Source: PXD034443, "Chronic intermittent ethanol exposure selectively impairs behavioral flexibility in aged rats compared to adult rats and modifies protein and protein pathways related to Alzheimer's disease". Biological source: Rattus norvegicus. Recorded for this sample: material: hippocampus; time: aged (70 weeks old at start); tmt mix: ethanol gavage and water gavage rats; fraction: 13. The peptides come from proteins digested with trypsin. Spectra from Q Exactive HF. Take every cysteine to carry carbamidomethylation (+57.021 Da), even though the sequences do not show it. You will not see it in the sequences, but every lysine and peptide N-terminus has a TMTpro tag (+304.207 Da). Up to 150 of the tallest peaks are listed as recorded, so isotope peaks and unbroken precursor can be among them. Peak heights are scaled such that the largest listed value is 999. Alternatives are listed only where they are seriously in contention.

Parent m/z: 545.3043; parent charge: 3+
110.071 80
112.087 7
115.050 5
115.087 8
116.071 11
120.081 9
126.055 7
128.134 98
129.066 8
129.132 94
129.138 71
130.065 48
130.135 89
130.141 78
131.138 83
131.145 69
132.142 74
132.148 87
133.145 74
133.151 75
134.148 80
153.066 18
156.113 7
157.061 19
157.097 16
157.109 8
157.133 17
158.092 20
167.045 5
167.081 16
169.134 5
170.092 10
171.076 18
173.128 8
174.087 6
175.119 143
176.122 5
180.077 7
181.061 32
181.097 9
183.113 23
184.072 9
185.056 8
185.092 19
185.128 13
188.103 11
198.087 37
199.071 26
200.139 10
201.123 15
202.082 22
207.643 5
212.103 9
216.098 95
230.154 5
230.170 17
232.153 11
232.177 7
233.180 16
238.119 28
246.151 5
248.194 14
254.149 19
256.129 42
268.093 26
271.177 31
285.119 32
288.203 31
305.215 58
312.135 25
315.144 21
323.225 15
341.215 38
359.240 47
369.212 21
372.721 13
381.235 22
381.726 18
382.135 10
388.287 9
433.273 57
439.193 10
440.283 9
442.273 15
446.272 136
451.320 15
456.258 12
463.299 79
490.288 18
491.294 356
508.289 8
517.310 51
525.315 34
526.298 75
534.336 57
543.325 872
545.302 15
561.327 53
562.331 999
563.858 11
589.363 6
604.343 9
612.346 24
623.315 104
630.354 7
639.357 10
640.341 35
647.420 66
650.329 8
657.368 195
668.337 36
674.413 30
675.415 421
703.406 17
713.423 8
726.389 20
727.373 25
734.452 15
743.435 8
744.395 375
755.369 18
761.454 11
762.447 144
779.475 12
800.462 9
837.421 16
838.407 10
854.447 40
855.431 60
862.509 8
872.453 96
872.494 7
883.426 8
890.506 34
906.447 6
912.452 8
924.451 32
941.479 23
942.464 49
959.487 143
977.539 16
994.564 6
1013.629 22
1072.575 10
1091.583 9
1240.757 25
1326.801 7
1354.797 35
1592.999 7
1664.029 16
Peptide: WALSQSNPSALR, 0.99
Elemental formula: C66[13C]7H117N19[15N]2O21 | Error: +0.1 ppm | Protein: Transitional endoplasmic reticulum ATPase (Vcp, P46462) | Location: 454-465 | Protein's organism: Rattus norvegicus | Observed mass: 1632.891 Da | Residues whose order the peaks leave open: none
Peaks accounted for: 112.087: imm. R-NH3 | 128.134: reporter | 129.132: reporter | 129.138: reporter | 130.135: reporter | 130.141: reporter | 131.138: reporter | 131.145: reporter | 132.142: reporter | 132.148: reporter | 133.145: reporter | 133.151: reporter | 134.148: reporter | 157.097: int. PS-CO | 157.109: y1-H2O | 157.133: int. AL-CO | 158.092: y1-NH3 | 167.081: int. PS-H2O | 173.128: int. LS-CO | 174.087: int. SN-CO | 175.119: y1 | 176.122: y1 13C | 183.113: int. LS-H2O | 184.072: int. SN-H2O | 185.092: int. PS | 185.128: int. AL | 188.103: int. SQ-CO | 198.087: int. SQ-H2O | 201.123: int. LS | 202.082: int. SN | 212.103: int. NP | 216.098: int. SQ | 238.119: int. PSA-H2O | 256.129: int. PSA | 271.177: y2-NH3 | 288.203: y2 | 305.215: cleaved tag | 359.240: y3 | 369.212: int. PSAL | 446.272: y4 | 463.299: a1 | 491.294: b1 | 525.315: y5-H2O | 526.298: y5-NH3 | 534.336: a2 | 543.325: y5 | 545.302: precursor+++ | 562.331: b2 | 639.357: y6-H2O | 640.341: y6-NH3 | 647.420: a3 | 657.368: y6 | 675.415: b3 | 726.389: y7-H2O | 727.373: y7-NH3 | 734.452: a4 | 744.395: y7 | 762.447: b4 | 854.447: y8-H2O | 855.431: y8-NH3 | 862.509: a5 | 872.453: y8 | 872.494: b5-H2O | 890.506: b5 | 941.479: y9-H2O | 942.464: y9-NH3 | 959.487: y9 | 977.539: b6 | 1072.575: y10 | 1091.583: b7